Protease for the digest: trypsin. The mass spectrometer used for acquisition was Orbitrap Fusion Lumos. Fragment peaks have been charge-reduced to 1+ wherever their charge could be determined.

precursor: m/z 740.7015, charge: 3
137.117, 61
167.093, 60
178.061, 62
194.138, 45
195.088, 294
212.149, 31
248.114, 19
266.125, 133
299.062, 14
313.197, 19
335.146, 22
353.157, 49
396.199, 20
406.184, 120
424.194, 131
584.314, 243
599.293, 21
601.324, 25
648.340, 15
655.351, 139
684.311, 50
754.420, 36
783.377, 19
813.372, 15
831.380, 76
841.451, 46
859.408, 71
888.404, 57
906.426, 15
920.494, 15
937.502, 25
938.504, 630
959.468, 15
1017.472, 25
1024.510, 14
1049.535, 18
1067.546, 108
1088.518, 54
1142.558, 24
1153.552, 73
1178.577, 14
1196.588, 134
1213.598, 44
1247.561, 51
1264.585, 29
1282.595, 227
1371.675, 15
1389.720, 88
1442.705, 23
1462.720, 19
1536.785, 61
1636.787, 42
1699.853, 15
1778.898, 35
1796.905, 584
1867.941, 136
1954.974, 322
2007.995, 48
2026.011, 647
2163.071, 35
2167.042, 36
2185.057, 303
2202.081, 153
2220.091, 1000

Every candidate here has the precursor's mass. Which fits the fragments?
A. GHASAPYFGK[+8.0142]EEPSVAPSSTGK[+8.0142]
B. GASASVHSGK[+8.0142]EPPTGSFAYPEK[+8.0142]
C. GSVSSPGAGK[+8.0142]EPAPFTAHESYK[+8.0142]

Answer: A
In terms of matched b and y ions, the counts are 29 for A, 3 for B and 1 for C.

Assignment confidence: confident, 99%
Interpreted peaks: 137.117 = y1-H2O; 167.093 = a2; 194.138 = y2-H2O; 195.088 = b2; 212.149 = y2; 248.114 = b3-H2O; 266.125 = b3; 313.197 = y3; 335.146 = b4-H2O; 353.157 = b4; 396.199 = a5; 406.184 = b5-H2O; 424.194 = b5; 584.314 = y6; 601.324 = internal-PYFGK[+8.0142]; 655.351 = y7; 684.311 = b7; 754.420 = y8; 783.377 = b15^2; 813.372 = b8-H2O; 831.380 = b8; 841.451 = y9; 888.404 = b9; 920.494 = y10-H2O; 938.504 = y10; 1024.510 = b10; 1049.535 = y11-H2O; 1067.546 = y11; 1153.552 = b11; 1178.577 = y12-H2O; 1196.588 = y12; 1264.585 = b12-H2O; 1282.595 = b12; 1389.720 = y14; 1536.785 = y15; 1636.787 = b16; 1699.853 = y16; 1778.898 = y17-H2O; 1796.905 = y17; 1867.941 = y18; 1954.974 = y19; 2007.995 = y20-H2O; 2026.011 = y20; 2163.071 = y21; 2220.091 = parent